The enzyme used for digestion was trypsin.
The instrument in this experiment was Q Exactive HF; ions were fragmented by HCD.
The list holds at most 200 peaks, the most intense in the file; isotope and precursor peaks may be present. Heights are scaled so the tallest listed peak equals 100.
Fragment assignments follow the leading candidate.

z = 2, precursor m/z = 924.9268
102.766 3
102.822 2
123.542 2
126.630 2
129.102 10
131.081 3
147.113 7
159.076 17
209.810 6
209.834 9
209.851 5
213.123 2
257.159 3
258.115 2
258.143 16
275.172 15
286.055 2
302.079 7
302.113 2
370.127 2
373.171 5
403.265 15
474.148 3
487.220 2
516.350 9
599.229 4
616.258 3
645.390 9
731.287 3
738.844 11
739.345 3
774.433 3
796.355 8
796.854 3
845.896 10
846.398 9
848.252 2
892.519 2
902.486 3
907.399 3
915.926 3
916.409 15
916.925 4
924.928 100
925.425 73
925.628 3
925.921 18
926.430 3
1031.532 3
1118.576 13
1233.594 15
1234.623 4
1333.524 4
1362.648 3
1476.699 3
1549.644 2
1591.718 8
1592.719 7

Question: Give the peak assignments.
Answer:
mz,ion
147.113,y1 +K
275.172,y2 +Q
403.265,y3 +K
516.350,y4 +L
645.390,y5 +E
774.433,y6 +E
902.486,y7 +Q
1031.532,y8 +E
1118.576,y9 +S
1233.594,y10 +D
1362.648,y11 +E
1476.699,y12 +N
738.844,y12^2
1591.718,y13 +D
796.355,y13^2
845.896,y14^2 +V
159.076,b2 +SA
258.143,b3 +V
373.171,b4 +D
487.220,b5 +N
616.258,b6 +E
731.287,b7 +D
1333.524,b12
129.102,y1-18
257.159,y2-18
599.229,b6-17
131.081,a2
915.926,precursor-18^2
916.409,precursor-17^2
924.928,precursor^2
474.148,int(DNED)
739.345,y12^2 iso1
796.854,y13^2 iso1
846.398,y14^2 iso1
925.425,precursor^2 iso1
925.921,precursor^2 iso2
926.430,precursor^2 iso3
1592.719,y13 iso1

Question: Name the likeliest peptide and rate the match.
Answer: SAVDNEDSEQEELKQK, secure

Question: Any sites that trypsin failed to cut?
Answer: Missed sites: 1, after K14.